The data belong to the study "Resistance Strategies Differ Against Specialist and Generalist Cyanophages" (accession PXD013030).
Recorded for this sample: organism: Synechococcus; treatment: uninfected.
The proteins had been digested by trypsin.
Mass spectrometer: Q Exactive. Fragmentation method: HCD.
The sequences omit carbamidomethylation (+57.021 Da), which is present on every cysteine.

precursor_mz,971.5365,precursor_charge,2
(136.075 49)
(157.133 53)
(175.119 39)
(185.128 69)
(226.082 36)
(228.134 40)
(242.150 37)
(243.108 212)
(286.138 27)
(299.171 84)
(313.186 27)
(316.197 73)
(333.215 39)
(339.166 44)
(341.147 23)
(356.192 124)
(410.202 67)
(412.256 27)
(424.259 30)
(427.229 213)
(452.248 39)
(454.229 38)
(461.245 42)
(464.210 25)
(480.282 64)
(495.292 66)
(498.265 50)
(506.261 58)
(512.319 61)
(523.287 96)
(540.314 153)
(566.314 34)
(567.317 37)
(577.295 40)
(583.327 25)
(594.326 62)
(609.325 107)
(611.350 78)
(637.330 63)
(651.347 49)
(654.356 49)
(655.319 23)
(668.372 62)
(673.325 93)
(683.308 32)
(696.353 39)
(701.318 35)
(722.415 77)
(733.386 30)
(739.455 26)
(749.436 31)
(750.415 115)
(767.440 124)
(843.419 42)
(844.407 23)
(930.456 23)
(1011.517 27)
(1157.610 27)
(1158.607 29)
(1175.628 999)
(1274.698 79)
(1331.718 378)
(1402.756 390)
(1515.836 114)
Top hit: ALNQLAGVPNELIEFSVK
Match confidence: 99%
Runners-up: none found
Modifications: none | Chemical formula: C88H144N22O27 | Monoisotopic mass: 1941.0571 Da | Precursor mass error: +0.7 ppm | Explained intensity: 77% | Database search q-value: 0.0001 | Order not fixed by the main ion series: A1-L2, P9-I13, S16-K18
What each peak is: 157.13 (a2) | 185.13 (b2) | 228.13 (internal-LN) | 242.15 (internal-QL) | 243.11 (internal-NQ) | 299.17 (b3) | 313.19 (internal-QLA) | 333.22 (y3) | 341.15 (internal-PNE) | 356.19 (internal-LNQ) | 410.20 (b4-NH3) | 427.23 (b4) | 454.23 (internal-PNEL) | 480.28 (y4) | 512.32 (a5) | 523.29 (b5-NH3) | 540.31 (b5) | 567.32 (internal-PNELI) | 594.33 (b6-NH3) | 609.33 (y5) | 611.35 (b6) | 651.35 (b7-NH3) | 668.37 (b7) | 696.35 (internal-PNELIE) | 749.44 (b8-H2O) | 750.42 (b8-NH3) | 767.44 (b8) | 1157.61 (y10-H2O) | 1158.61 (y10-NH3) | 1175.63 (y10) | 1274.70 (y11) | 1331.72 (y12) | 1402.76 (y13) | 1515.84 (y14)